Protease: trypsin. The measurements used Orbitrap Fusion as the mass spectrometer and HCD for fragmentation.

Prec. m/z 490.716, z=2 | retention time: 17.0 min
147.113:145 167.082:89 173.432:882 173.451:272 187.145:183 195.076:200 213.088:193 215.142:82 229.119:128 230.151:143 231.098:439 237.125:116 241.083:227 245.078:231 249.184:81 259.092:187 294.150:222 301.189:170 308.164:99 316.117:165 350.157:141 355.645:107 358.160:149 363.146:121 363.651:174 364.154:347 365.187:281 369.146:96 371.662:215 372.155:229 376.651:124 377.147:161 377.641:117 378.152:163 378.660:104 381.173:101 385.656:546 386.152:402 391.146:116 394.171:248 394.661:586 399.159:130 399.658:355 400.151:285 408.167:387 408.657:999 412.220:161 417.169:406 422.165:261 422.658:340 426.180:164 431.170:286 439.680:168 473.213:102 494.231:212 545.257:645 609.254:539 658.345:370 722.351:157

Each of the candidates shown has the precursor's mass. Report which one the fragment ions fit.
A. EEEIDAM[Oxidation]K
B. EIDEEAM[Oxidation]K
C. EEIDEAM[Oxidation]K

Chosen: C (EEIDEAM[Oxidation]K).

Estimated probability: 99%
Labelled peaks: {"y1 +K": 147.11, "y2 +M[Oxidation]": 294.15, "y3 +A": 365.19, "y4 +E": 494.23, "y5 +D": 609.25, "y6 +I": 722.35, "b2 +EE": 259.09, "y2-CH4SO": 230.15, "y3-CH4SO": 301.19, "y5-CH4SO": 545.26, "y6-CH4SO": 658.35, "b2-H2O": 241.08, "a2": 231.10}